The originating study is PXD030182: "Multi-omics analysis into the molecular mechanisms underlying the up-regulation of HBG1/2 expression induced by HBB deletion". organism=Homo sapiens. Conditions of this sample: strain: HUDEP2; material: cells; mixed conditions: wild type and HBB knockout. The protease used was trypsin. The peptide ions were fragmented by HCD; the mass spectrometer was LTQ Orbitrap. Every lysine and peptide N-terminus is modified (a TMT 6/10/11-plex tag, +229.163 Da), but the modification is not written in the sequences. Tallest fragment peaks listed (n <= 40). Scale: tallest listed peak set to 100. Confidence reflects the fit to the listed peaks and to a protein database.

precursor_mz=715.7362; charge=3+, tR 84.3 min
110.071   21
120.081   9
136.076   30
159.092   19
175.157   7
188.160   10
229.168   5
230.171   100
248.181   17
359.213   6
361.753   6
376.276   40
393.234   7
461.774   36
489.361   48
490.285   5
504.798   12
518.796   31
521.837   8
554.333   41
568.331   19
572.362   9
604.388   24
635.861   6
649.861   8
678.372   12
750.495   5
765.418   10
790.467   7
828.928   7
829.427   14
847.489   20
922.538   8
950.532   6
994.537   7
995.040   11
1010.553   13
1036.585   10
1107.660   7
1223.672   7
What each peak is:
376.28: y1 +K
489.36: y2 +L
604.39: y3 +D
790.47: y4 +W
847.49: y5 +G
1010.55: y6 +Y
1223.67: y9 +GGV
393.23: b1 +Y
750.50: b2 +K
922.54: b4 +GN[+0.9840]
461.77: b4^2+
490.29: b5^2+ +G
1036.59: b6 +G
518.80: b6^2+
568.33: b7^2+ +V
649.86: b8^2+ +Y
678.37: b9^2+ +G
828.93: b11^2+ +WD
136.08: Imm-Y
159.09: Imm-W
230.17: intact tag
Best match: YKGN[+0.9840]GGVYGWDLK, very high
Modifications: deamidation on N4; Chemical formula: C92[13C]12H156N19[15N]3O26; Calculated mass: 2144.1875 Da; Precursor mass error: -0.3 ppm; Explained intensity: 68%; Bonds covered: 11 of 12; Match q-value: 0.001; Measured neutral mass: 2144.187 Da